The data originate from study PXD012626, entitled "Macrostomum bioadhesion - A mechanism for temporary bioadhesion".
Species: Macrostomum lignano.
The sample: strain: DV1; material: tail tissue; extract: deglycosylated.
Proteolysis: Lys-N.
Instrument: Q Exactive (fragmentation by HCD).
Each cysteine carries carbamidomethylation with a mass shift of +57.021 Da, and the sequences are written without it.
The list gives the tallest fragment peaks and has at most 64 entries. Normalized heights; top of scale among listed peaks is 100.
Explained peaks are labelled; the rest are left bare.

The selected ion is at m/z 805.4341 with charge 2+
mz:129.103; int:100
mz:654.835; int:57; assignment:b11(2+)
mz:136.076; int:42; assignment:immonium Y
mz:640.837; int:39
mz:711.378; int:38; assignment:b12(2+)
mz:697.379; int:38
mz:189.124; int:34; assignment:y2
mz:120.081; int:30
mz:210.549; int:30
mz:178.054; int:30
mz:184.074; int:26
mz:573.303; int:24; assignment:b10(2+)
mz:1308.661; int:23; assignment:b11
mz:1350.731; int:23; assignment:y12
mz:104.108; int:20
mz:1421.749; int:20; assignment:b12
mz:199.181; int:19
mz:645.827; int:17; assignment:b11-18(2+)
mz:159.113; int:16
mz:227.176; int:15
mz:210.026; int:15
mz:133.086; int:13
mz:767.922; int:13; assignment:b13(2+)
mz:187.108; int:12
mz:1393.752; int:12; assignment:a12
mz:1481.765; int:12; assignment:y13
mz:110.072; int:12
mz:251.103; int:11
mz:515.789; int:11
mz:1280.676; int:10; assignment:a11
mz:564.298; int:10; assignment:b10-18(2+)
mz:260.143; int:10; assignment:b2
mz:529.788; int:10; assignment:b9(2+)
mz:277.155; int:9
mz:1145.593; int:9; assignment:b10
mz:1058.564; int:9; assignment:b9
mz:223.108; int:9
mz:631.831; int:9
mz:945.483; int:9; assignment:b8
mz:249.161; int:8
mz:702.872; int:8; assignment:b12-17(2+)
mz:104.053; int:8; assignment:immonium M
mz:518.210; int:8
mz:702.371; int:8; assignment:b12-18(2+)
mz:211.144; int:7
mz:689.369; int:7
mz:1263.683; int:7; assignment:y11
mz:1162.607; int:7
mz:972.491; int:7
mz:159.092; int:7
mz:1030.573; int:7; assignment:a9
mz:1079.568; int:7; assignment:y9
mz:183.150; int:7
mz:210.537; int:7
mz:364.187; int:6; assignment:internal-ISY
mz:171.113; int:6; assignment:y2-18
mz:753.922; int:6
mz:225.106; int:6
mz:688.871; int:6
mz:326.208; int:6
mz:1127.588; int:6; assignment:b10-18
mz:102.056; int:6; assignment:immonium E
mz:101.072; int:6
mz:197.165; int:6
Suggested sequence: KMSALEREISYLLG
Probability: 99%
Not ruled out: none
Mods: none
Molecular formula: C71H120N18O22S
Theoretical neutral mass: 1608.8545 Da
Explained intensity: 44%
Bonds covered: 10 of 13
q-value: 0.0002
Measured neutral mass: 1608.854 Da
Residues the ladder does not order: A4-L5, E6-E8